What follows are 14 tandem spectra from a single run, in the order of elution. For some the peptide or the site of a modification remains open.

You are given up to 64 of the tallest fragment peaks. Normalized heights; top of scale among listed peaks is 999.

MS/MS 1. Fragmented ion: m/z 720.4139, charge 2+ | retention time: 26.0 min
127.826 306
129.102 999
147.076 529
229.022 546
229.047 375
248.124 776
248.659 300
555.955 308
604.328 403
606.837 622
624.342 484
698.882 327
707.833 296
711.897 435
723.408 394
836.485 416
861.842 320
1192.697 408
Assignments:
* 147.08 = y1
* 248.12 = y2
* 604.33 = y5
* 606.84 = y11++
* 624.34 = b6
* 836.49 = b8
* 1192.70 = b11
* 711.90 = precursor-NH3++
Match: KVTSHAIVKEVTQ
Probability correct: 0.90
Modified residues: none
Calculated mass: 1438.8144 Da

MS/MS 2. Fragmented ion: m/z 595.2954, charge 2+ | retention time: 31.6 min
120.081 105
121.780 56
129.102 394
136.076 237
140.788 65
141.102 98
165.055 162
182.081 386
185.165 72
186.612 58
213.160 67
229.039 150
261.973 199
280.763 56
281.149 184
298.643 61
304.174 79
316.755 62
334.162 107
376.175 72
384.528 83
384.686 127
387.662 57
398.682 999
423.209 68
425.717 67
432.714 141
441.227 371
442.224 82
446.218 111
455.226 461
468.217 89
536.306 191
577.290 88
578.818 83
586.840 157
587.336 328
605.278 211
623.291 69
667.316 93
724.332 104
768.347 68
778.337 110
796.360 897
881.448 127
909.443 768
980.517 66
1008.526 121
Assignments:
* 182.08 = y1
* 281.15 = y2
* 423.21 = y7++
* 298.64 = b5++
* 667.32 = b6
* 334.16 = b6++
* 796.36 = b7
* 398.68 = b7++
* 909.44 = b8
* 455.23 = b8++
* 446.22 = b8-H2O++
* 881.45 = a8
* 185.17 = internal IV-CO
* 213.16 = internal IV
* 136.08 = immonium Y
Match: KTDH[Carbamidomethyl]GAEIVY
Probability correct: 0.60
Other candidates: KTD[Carbamidomethyl]HGAEIVY (0.15); none of these (0.25)
The fragments leave the site open.

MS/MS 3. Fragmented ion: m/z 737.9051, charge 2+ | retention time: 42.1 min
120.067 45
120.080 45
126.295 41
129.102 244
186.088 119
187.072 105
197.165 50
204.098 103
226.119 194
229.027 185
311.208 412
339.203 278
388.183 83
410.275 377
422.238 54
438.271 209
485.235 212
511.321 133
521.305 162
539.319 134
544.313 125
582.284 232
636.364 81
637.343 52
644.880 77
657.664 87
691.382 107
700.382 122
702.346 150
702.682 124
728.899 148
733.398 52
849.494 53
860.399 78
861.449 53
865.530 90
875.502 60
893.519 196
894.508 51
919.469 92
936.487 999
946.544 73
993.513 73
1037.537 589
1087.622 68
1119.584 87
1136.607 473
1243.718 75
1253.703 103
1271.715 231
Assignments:
* 204.10 = y2
* 388.18 = y4
* 485.24 = y5
* 582.28 = y6
* 936.49 = y9
* 1037.54 = y10
* 1136.61 = y11
* 226.12 = b2
* 339.20 = b3
* 438.27 = b4
* 539.32 = b5
* 636.36 = b6
* 893.52 = b8
* 1087.62 = b10
* 544.31 = b10++
* 1271.72 = b12
* 700.38 = b13++
* 186.09 = y2-H2O
* 187.07 = y2-NH3
* 919.47 = y9-NH3
* 1119.58 = y11-NH3
* 521.31 = b5-H2O
* 875.50 = b8-H2O
* 1253.70 = b12-H2O
* 691.38 = b13-H2O++
* 311.21 = a3
* 410.28 = a4
* 511.32 = a5
* 865.53 = a8
* 1243.72 = a12
* 728.90 = precursor-H2O++
Match: KN[Ammonia-loss]IVTPRTPPPSQG
Probability correct: 0.70
Other candidates: none of these (0.30)

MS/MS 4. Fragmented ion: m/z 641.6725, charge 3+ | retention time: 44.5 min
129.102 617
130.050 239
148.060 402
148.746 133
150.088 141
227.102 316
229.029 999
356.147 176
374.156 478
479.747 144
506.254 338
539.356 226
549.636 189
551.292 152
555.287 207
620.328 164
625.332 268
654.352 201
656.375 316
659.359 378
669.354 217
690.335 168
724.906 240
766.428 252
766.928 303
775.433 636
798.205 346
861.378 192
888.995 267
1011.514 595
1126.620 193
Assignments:
* 148.06 = y1
* 374.16 = y3
* 656.38 = b5
* 1011.51 = b8
* 506.25 = b8++
* 724.91 = b12++
* 775.43 = b13++
* 130.05 = y1-H2O
* 356.15 = y3-H2O
* 669.35 = y6-H2O
* 690.34 = y12-NH3++
* 659.36 = b11-H2O++
* 766.43 = b13-H2O++
* 766.93 = b13-NH3++
* 227.10 = internal EP
* 539.36 = internal PKVLT
Match: KRLEEPEEPKVLTPEE
Probability correct: 0.90
Modified residues: none
Calculated mass: 1921.9997 Da

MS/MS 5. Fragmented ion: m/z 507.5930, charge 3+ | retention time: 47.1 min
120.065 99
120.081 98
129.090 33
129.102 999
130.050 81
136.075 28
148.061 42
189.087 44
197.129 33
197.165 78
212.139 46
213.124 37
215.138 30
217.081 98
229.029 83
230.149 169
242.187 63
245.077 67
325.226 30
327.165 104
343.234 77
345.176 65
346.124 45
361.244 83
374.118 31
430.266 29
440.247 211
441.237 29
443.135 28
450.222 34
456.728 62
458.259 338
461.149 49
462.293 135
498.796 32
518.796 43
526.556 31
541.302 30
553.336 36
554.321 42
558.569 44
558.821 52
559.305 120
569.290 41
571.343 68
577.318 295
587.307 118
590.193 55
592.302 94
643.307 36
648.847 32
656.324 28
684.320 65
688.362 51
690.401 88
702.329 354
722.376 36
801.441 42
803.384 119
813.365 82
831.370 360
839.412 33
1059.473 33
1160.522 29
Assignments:
* 120.07 = y1
* 361.24 = y3
* 462.29 = y4
* 577.32 = y5
* 690.40 = y6
* 242.19 = b2
* 458.26 = b4
* 587.31 = b5
* 702.33 = b6
* 831.37 = b7
* 1059.47 = b9
* 1160.52 = b10
* 215.14 = y2-H2O
* 343.23 = y3-H2O
* 559.31 = y5-H2O
* 801.44 = y7-H2O
* 440.25 = b4-H2O
* 441.24 = b4-NH3
* 569.29 = b5-H2O
* 684.32 = b6-H2O
* 813.37 = b7-H2O
* 430.27 = a4
* 189.09 = internal SE-CO
* 212.14 = internal TK-H2O
* 217.08 = internal SE
* 230.15 = internal TK
* 245.08 = internal ED
* 327.17 = internal DTK-H2O
* 345.18 = internal DTK
* 346.12 = internal SEE
* 374.12 = internal EED
* 461.15 = internal SEED
Match: KISEEDELDTKLT
Probability correct: 0.99
Modified residues: none
Calculated mass: 1519.7617 Da

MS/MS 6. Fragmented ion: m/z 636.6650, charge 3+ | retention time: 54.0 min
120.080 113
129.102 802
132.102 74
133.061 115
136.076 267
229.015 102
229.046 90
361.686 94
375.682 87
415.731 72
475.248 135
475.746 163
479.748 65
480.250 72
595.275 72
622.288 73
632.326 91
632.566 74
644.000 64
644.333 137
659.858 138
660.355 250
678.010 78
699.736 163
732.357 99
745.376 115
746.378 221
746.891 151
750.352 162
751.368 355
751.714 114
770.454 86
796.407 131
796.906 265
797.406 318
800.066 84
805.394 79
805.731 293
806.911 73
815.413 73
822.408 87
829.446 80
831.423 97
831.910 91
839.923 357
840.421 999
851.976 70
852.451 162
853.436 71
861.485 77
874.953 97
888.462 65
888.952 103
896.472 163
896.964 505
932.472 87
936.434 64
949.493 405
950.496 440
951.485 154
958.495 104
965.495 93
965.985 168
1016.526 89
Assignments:
* 132.10 = y1
* 852.45 = y7
* 949.49 = y8
* 475.25 = y8++
* 829.45 = b7
* 958.50 = b8
* 479.75 = b8++
* 888.46 = b15++
* 932.47 = y8-NH3
* 120.08 = immonium F
* 475.75 = y8++ M+1
* 480.25 = b8++ M+1
* 950.50 = y8 M+1
Match: KIRDTSQEPC[Carbamidomethyl]GRLSFL isolated at M+1
Probability correct: 0.90
Modified residues: carbamidomethylation on C10
Calculated mass: 1905.9731 Da

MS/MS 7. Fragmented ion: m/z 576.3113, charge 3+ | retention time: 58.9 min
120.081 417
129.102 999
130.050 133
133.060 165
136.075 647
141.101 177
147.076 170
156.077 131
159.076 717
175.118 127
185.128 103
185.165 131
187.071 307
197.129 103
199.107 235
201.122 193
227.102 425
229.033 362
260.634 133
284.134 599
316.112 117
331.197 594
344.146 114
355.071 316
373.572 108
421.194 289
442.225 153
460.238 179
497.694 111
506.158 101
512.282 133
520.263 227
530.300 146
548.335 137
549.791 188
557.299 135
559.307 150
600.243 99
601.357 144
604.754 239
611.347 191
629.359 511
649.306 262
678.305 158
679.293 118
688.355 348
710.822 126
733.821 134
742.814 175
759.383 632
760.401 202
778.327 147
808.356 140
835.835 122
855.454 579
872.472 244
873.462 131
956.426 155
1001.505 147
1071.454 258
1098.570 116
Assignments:
* 331.20 = y3
* 460.24 = y4
* 559.31 = y5
* 688.36 = y6
* 759.38 = y7
* 872.47 = y8
* 1001.51 = y9
* 1098.57 = y10
* 549.79 = y10++
* 530.30 = b5
* 629.36 = b6
* 855.45 = b8
* 129.10 = y1-H2O
* 442.23 = y4-H2O
* 512.28 = b5-H2O
* 611.35 = b6-H2O
Match: [Carbamidomethyl]-KGLSSVPEIAEVEPSK
Probability correct: 0.30
Other candidates: K[Carbamidomethyl]GLSSVPEIAEVEPSK (0.20); none of these (0.50)
The fragments leave the site open.

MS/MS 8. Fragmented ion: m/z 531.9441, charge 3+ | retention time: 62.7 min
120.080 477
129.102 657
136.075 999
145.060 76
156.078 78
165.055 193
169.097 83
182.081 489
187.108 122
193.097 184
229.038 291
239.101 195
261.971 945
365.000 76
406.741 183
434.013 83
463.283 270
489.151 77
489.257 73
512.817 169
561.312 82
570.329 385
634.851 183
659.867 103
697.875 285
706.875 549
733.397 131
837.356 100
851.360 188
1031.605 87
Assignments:
* 182.08 = y1
* 239.10 = y2
* 406.74 = b8++
* 463.28 = b9++
* 512.82 = b10++
* 570.33 = b11++
* 634.85 = b12++
* 706.88 = b14++
* 169.10 = b2-NH3
* 697.88 = b14-H2O++
* 145.06 = internal SG
* 136.08 = immonium Y
Match: KGKAGRVDLVDESGY
Probability correct: 0.99
Modified residues: none
Calculated mass: 1592.8158 Da

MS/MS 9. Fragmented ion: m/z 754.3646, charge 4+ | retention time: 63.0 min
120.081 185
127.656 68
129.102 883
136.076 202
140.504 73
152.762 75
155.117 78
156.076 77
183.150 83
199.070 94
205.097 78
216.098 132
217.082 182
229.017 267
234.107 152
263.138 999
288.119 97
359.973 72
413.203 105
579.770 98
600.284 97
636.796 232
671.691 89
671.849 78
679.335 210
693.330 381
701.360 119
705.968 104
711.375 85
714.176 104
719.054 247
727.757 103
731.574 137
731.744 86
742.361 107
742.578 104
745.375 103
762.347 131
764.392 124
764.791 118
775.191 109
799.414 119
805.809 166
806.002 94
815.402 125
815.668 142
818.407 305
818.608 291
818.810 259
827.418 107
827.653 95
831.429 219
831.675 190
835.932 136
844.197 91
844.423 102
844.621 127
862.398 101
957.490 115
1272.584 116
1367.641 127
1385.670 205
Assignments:
* 263.14 = y2
* 815.40 = y17++
* 579.77 = b11++
* 1272.58 = b12
* 636.80 = b12++
* 1385.67 = b13
* 693.33 = b13++
* 155.12 = b3-H2O++
* 1367.64 = b13-H2O
* 216.10 = internal SAG
* 413.20 = internal PLSD
* 120.08 = immonium F
Match: KVVGDREN[Deamidated]GSDNLPSSAGSGDKPLSDPAPF
Probability correct: 0.50
Other candidates: none of these (0.50)

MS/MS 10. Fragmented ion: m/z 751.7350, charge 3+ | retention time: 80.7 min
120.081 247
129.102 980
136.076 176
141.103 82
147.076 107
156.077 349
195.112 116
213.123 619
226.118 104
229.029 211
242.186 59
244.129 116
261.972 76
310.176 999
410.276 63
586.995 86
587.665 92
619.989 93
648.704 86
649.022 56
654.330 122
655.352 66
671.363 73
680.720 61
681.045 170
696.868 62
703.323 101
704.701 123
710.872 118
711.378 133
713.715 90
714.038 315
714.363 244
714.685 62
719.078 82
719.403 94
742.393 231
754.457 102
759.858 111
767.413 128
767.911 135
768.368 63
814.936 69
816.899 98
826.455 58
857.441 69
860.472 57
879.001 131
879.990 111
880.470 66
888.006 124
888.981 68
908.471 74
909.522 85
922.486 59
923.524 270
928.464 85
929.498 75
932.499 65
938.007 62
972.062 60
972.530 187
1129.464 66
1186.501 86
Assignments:
* 213.12 = y2
* 310.18 = y3
* 244.13 = b2
* 754.46 = b6
* 703.32 = b11++
* 759.86 = b12++
* 195.11 = y2-H2O
* 226.12 = b2-H2O
* 654.33 = b11-H3PO4++
* 710.87 = b12-H3PO4++
* 767.41 = b13-H3PO4++
* 888.01 = b15-H3PO4++
* 923.52 = b16-H3PO4++
* 719.08 = precursor-H3PO4+++
* 410.28 = internal KLAP
* 711.38 = b12-H3PO4++ M+1
* 767.91 = b13-H3PO4++ M+1
Match: KDIIRQPS[Phospho]EEEIIKLAPPP
Probability correct: 0.90
Modified residues: phosphorylation on S8
Calculated mass: 2252.1818 Da

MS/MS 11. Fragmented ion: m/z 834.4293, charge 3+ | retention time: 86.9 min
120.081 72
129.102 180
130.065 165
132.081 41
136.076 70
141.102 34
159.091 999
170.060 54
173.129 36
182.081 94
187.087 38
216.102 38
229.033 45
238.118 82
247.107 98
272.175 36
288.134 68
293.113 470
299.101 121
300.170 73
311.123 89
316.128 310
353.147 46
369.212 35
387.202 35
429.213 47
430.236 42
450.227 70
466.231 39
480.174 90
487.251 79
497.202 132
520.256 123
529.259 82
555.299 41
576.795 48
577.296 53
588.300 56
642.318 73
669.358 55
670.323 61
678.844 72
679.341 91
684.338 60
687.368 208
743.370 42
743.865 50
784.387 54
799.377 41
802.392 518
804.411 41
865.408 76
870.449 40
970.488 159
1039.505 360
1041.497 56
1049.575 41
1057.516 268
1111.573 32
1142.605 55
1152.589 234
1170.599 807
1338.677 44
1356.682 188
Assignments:
* 1142.61 = y10
* 429.21 = b4
* 642.32 = b6
* 743.37 = b7
* 387.20 = y7-NH3++
* 870.45 = y15-NH3++
* 120.08 = immonium F
* 159.09 = immonium W
Match: SFPPVNTLVESWKSHGDLSSRR isolated at M+2
Probability correct: 0.15
Other candidates: KDKDPVVVC[Carbamidomethyl]EGTGRAADLLAFTH isolated at M+2 (0.15); none of these (0.70)
Another sequence also explains some of the peaks.

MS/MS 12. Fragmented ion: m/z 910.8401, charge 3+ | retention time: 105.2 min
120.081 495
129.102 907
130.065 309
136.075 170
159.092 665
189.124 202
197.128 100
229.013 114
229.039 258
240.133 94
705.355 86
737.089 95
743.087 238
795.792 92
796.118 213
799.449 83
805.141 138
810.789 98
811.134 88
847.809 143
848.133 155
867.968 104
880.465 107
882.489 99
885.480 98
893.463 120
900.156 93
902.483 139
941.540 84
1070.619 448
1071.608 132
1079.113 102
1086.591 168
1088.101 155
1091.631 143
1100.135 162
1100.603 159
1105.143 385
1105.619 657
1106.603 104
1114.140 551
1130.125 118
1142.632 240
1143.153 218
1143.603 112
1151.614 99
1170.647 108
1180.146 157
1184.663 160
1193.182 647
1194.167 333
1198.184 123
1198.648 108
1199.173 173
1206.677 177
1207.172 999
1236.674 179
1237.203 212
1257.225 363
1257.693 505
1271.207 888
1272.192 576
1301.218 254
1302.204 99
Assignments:
* 189.12 = y2
* 1088.10 = y18++
* 1180.15 = y20++
* 1236.67 = y21++
* 1301.22 = y22++
* 1070.62 = b18++
* 1114.14 = b19++
* 1207.17 = b20++
* 1271.21 = b21++
* 240.13 = b2-H2O
* 1105.14 = b19-H2O++
* 1105.62 = b19-NH3++
* 1198.18 = b20-H2O++
* 1198.65 = b20-NH3++
* 120.08 = immonium F
* 159.09 = immonium W
Match: KELALGQDRILIRFFPLESWQIG isolated at M+1
Probability correct: 0.90
Modified residues: none
Calculated mass: 2728.5065 Da

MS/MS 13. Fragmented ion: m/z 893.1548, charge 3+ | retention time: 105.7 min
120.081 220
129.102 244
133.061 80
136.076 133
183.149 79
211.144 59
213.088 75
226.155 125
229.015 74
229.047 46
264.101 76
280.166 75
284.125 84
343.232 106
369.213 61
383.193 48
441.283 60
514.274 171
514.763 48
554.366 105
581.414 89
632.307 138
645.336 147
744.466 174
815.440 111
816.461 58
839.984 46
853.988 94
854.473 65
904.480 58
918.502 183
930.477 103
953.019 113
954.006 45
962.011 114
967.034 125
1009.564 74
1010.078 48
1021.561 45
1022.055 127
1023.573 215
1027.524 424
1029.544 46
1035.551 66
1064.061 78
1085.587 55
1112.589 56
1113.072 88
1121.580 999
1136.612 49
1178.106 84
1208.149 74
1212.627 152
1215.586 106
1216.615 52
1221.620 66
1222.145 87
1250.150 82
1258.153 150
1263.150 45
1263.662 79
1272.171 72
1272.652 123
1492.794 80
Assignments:
* 133.06 = y1
* 264.10 = y2
* 632.31 = y6
* 441.28 = b5
* 554.37 = b6
* 967.03 = b18++
* 1023.57 = b19++
Match: KAAAVLPVLDLAQRQN[Deamidated]GWLPISAMN
Probability correct: 0.85
Other candidates: none of these (0.15)
Modified residues: deamidation on N16
Calculated mass: 2676.4421 Da

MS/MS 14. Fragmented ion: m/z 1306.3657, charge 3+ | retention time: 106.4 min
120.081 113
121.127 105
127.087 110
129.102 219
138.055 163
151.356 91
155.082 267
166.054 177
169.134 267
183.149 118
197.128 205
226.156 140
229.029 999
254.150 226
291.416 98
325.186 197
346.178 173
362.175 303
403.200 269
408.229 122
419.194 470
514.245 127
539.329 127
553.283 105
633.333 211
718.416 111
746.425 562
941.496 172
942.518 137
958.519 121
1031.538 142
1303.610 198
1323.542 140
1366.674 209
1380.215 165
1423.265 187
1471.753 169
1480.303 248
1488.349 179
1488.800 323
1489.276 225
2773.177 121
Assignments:
* 166.05 = y1
* 362.18 = y3
* 419.19 = y4
* 633.33 = b6
* 746.43 = b7
* 1031.54 = b10
* 1423.27 = b27++
* 254.15 = internal GPV
* 325.19 = internal PLN
* 553.28 = internal PLMPN
* 120.08 = immonium F
Match: KNSFGVIPSTPLAIHTPLMPNQSIDVSLPLNTLGPVM[Oxidation] isolated at M+2
Probability correct: 0.25
Other candidates: KNSFGVIPSTPLAIHTPLM[Oxidation]PNQSIDVSLPLNTLGPVM isolated at M+2 (0.15); KNSFGVIPSTPLAIHTPLMPNQSIDVSLP[Oxidation]LNTLGPVM isolated at M+2 (0.05); none of these (0.55)
The fragments leave the site open.

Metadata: This one is from Homo sapiens. Conditions of this sample: material: frontal cortex; clinical group: Alzheimer's disease. Proteolytic enzyme: Lys-N. Fragmentation: HCD; instrument: Orbitrap Eclipse.